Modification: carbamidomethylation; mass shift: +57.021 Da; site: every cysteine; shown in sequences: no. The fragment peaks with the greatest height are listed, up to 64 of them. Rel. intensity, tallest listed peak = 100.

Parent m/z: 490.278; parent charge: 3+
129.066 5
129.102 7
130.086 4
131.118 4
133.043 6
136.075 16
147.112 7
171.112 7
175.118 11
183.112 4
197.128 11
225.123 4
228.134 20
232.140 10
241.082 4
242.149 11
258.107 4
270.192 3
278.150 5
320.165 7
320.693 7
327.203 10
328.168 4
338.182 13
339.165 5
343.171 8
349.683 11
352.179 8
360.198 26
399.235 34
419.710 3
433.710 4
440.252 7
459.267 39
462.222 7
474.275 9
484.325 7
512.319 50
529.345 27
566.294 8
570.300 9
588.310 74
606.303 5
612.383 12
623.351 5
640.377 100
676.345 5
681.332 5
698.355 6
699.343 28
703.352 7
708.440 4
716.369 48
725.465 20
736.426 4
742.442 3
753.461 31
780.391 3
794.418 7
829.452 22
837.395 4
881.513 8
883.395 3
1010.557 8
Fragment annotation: 175.118 is y1 | 232.140 is y2 | 360.198 is y3 | 459.267 is y4 | 588.310 is y5 | 716.369 is y6 | 829.452 is y7 | 270.192 is b2 | 399.235 is b3 | 512.319 is b4 | 640.377 is b5 | 320.693 is b5^2 | 753.461 is b6 | 881.513 is b7 | 1010.557 is b8 | 343.171 is y3-17 | 570.300 is y5-18 | 698.355 is y6-18 | 699.343 is y6-17 | 349.683 is y6-18^2 | 623.351 is b5-17 | 484.325 is a4 | 612.383 is a5 | 725.465 is a6 | 228.134 is int. VQ | 242.149 is int. LQ | 258.107 is int. QE
Proposed sequence: RLELQLQEVQGR
How sure: high, 99%
Elemental formula: C62H109N21O20 | Monoisotopic mass: 1467.8158 Da | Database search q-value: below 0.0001 | Protein match: Myosin-14 (MYH14, Q7Z406) | Location: 1273-1284 | Taxon: Homo sapiens | Observed mass: 1467.812 Da | Order not shown by the fragments: R1-L2

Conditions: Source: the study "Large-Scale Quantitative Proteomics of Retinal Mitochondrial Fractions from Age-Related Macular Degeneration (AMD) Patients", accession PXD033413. Species sampled: Homo sapiens. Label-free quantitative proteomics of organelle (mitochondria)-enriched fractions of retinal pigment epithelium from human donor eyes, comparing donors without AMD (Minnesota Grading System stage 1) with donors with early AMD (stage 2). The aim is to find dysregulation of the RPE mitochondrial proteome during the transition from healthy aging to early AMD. Experimental condition: material: retinal pigment epithelium, organelle-enriched fraction; clinical group: early AMD (Minnesota Grading System stage 2). Digestion enzyme: trypsin. Instrument = Orbitrap Fusion Lumos.